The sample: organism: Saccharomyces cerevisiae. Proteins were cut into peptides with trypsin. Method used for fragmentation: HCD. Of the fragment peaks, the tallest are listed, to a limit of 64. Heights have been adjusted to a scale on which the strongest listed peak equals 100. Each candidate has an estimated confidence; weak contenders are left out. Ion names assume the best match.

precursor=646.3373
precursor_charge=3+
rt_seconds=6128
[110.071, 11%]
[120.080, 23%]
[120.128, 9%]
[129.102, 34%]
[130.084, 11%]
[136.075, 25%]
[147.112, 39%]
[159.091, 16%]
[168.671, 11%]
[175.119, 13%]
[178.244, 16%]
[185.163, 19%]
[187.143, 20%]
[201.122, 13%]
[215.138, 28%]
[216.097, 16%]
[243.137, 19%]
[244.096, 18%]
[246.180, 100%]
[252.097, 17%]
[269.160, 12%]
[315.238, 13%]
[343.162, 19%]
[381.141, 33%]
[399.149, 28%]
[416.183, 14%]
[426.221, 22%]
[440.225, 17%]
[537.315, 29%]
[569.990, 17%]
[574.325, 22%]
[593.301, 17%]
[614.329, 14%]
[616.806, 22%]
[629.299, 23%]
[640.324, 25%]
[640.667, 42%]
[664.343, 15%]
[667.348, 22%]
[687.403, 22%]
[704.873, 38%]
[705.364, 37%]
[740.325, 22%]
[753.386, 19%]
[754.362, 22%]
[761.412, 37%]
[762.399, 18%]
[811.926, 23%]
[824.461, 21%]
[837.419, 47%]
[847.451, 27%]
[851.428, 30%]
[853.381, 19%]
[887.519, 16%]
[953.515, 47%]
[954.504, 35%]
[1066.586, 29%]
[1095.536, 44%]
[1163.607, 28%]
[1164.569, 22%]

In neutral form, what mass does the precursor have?
From (m/z − 1.00728) × 3 we get 1935.990 Da.

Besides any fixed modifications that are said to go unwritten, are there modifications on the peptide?
Negative.

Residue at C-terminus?
The residue is lysine (K).

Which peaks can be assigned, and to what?
mz,ion
147.112,y1
246.180,y2
574.325,y5
687.403,y6
824.461,y7
953.515,y8
1066.586,y9
704.873,y12(2+)
761.412,y13(2+)
811.926,y14(2+)
847.451,y15(2+)
244.096,b2
416.183,b4
129.102,y1-H2O
130.084,y1-NH3
399.149,b4-NH3
740.325,b7-H2O
1095.536,b10-H2O
616.806,b11-H2O(2+)
837.419,b15-H2O(2+)
216.097,a2
640.324,precursor-H2O(3+)
640.667,precursor-NH3(3+)
187.143,int TL-CO
215.138,int TL
343.162,int LND
110.071,imm H

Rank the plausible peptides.
QDATLNDLIEHINVDVK, confident

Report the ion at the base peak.
mz=246.180; ion=y2; description=the last 2 residues (VK), charge 1+

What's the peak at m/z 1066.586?
The identity of the m/z 1066.586 peak is y9: the last 9 residues (IEHINVDVK), charge 1+.